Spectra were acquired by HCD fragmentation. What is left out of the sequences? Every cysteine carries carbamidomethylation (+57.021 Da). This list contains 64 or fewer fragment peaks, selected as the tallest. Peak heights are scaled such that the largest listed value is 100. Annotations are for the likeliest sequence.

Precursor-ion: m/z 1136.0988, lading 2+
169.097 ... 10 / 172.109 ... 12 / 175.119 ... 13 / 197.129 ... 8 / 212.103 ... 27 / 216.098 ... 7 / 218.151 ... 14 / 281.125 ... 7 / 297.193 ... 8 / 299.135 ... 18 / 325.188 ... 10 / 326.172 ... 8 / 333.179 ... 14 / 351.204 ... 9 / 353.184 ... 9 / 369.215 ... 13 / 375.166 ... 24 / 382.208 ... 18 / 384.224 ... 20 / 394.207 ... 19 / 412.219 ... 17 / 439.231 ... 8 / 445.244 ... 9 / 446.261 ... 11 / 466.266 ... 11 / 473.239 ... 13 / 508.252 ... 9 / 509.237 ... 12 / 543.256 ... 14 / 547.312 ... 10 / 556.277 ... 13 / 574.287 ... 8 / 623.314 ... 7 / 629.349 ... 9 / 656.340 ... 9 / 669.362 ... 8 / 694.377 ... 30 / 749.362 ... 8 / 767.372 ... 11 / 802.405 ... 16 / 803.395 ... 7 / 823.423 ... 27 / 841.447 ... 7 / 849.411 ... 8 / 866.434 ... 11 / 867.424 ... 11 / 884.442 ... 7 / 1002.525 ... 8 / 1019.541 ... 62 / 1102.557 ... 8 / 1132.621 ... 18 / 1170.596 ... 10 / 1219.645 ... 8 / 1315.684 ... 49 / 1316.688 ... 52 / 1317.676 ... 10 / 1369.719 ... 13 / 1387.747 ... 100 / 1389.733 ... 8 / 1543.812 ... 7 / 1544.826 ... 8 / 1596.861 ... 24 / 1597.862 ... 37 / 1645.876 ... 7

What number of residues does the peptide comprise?
It has 23 residues.

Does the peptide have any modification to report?
No.

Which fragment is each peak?
- y2, 218.151
- y3, 333.179
- y4, 446.261
- y5, 547.312
- y6, 694.377
- y7, 823.423
- y9, 1019.541
- y10, 1132.621
- y11, 1219.645
- y13, 1387.747
- y15, 1543.812
- b4, 299.135
- b5, 412.219
- b10, 884.442
- y9-NH3, 1002.525
- y13-H2O, 1369.719
- b4-H2O, 281.125
- b5-H2O, 394.207
- b6-H2O, 508.252
- b6-NH3, 509.237
- b9-H2O, 767.372
- b10-H2O, 866.434
- b10-NH3, 867.424
- a5, 384.224
- int. PA, 169.097
- int. VP, 197.129
- int. GPG, 212.103
- int. NT, 216.098
- int. GPGL, 325.188
- int. PVE, 326.172
- int. PASL, 369.215
- int. PGLN, 382.208
- int. PASLP, 466.266
- int. PVEF, 473.239
- int. PVEFT, 574.287
- y15 isotope, 1544.826

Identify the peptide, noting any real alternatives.
SGPGLNTTGVPASLPVEFTIDAK (99%)

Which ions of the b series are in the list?
b4, b5 and b10.